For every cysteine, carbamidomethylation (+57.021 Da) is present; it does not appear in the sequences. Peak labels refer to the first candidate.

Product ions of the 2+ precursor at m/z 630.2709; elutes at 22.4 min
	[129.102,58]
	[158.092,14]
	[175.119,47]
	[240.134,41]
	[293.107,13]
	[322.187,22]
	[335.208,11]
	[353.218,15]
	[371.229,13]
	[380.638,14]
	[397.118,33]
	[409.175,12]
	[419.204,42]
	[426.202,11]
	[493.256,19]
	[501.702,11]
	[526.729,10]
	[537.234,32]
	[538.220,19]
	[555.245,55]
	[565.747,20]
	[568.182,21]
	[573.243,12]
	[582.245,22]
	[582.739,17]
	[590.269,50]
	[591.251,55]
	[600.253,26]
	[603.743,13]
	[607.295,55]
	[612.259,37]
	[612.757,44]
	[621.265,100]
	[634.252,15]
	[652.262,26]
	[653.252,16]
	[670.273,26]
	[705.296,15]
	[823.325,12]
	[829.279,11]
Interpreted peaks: -
Putative peptide: not identified
Neutral mass: 1258.527 Da

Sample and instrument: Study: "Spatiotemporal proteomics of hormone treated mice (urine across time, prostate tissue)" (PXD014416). The sample analysed here came from Mus musculus. Conditions of this sample: material: urine; treatment: untreated (before hormone pellet); time: 0 weeks. Cleavage enzyme: trypsin. Note that the data were acquired on Q Exactive with HCD fragmentation.